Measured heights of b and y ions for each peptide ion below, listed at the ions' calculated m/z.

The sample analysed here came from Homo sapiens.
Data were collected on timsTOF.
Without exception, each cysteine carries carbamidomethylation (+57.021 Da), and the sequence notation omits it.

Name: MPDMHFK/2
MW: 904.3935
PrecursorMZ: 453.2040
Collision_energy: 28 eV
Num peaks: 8
294.18 23 y2
344.13 9 b3
431.24 32 y3
475.17 23 b4
562.28 17 y4
612.23 10 b5
677.31 36 y5
774.36 100 y6

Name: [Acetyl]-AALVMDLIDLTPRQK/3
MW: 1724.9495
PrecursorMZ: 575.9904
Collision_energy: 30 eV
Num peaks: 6
629.37 84 y5
643.31 44 b6
665.36 99 y11++
714.90 100 y12++
771.44 81 y13++
806.96 61 y14++

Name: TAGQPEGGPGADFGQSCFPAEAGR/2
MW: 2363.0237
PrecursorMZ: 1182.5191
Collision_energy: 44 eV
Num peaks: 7
600.31 74 y6
641.29 27 b7
923.42 100 b11
1242.54 29 b14
1370.60 30 b15
1441.62 56 y13
1666.73 35 y16

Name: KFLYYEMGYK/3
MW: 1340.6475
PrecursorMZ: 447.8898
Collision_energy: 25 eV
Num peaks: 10
310.18 30 y2
367.20 49 y3
389.25 35 b3
395.68 87 y6++
498.24 86 y4
552.32 55 b4
627.28 36 y5
715.38 71 b5
790.34 100 y6
844.42 27 b6

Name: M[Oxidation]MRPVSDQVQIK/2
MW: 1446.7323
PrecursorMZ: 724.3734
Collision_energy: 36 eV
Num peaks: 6
260.20 100 y2
388.26 44 y3
615.38 90 y5
833.36 30 b7
1060.49 87 b9
1188.55 44 b10

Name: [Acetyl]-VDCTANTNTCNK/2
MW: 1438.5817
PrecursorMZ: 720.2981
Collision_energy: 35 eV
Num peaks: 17
257.11 49 b2
261.16 66 y2
417.14 84 b3
421.19 75 y3
518.19 69 b4
522.23 35 y4
589.23 99 b5
636.28 60 y5
703.27 84 b6
737.32 89 y6
804.32 40 b7
851.37 90 y7
922.40 92 y8
1019.41 47 b9
1023.45 100 y9
1183.48 64 y10
1298.51 33 y11

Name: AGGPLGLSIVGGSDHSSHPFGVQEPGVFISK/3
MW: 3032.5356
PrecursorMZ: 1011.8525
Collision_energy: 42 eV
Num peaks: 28
347.23 80 y3
396.22 53 b5
453.25 75 b6
566.33 23 b7
593.37 75 y5
653.36 51 b8
702.88 54 y13++
747.44 58 y7
766.45 32 b9
815.40 30 b18++
858.44 100 y16++
865.51 70 b10
876.48 57 y8
922.54 39 b11
979.56 23 b12
1004.54 63 y9
1015.51 32 b22++
1085.02 49 y21++
1103.61 30 y10
1134.56 61 y22++
1144.06 39 b24++
1181.62 20 b14
1191.10 56 y23++
1192.59 42 b25++
1234.61 41 y24++
1291.16 52 y25++
1319.67 42 y26++
1404.75 52 y13

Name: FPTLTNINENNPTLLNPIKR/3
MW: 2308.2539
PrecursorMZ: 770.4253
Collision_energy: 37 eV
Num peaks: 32
245.13 87 b2
314.20 33 y5++
346.18 42 b3
370.74 40 y6++
459.26 29 b4
477.81 37 y8++
513.35 36 y4
526.33 73 y9++
560.31 15 b5
583.36 37 y10++
627.39 100 y5
640.38 51 y11++
674.35 24 b6
704.90 31 y12++
740.48 99 y6
761.92 51 y13++
787.43 43 b7
818.46 12 y14++
853.56 69 y7
875.48 21 y15++
901.48 49 b8
926.01 65 y16++
954.61 33 y8
982.55 48 y17++
1030.52 17 b9
1033.07 41 y18++
1051.66 65 y9
1081.60 50 y19++
1144.56 21 b10
1258.61 18 b11
1279.75 18 y11
1456.71 14 b13

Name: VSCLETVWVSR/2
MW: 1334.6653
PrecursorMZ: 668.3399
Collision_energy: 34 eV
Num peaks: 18
187.11 41 b2
262.15 82 y2
347.14 59 b3
361.22 57 y3
460.22 28 b4
547.30 100 y4
589.27 37 b5
646.37 57 y5
690.31 14 b6
747.41 95 y6
789.38 19 b7
876.46 53 y7
975.46 38 b8
989.54 97 y8
1074.53 29 b9
1149.57 17 y9
1161.56 30 b10
1236.60 32 y10